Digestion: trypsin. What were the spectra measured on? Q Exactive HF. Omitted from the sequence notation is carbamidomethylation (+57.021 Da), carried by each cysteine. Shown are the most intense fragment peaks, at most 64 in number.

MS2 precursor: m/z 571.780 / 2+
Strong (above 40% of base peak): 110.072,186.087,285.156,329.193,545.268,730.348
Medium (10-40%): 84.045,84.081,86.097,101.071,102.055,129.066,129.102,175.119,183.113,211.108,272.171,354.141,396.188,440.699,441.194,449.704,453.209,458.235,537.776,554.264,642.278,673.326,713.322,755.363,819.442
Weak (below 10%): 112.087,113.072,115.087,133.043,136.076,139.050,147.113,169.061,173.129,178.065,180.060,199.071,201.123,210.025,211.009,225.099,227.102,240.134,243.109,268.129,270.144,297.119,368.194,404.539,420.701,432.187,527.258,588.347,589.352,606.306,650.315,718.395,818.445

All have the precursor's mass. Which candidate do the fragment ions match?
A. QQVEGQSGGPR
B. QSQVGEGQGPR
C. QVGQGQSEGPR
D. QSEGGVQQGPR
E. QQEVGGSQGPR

C - QVGQGQSEGPR. Number of matched b and y ions: 3 for A, 3 for B, 8 for C, 3 for D and 3 for E.

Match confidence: 99%
Annotated peaks: 730.348 y7; 186.087 internal GQ; 545.268 y5; 329.193 y3; 285.156 b3; 84.045 imm(E-H2O); 449.704 y9-NH3(2+); 101.071 a1; 453.209 b5-NH3; 673.326 y6; 175.119 y1; 458.235 y4; 396.188 b4-NH3; 102.055 imm(E); 211.108 b2-NH3; 272.171 y2; 713.322 y7-NH3; 268.129 b3-NH3; 420.701 y8-H2O(2+); 243.109 internal GQG; 112.087 imm(R-NH3); 527.258 y5-H2O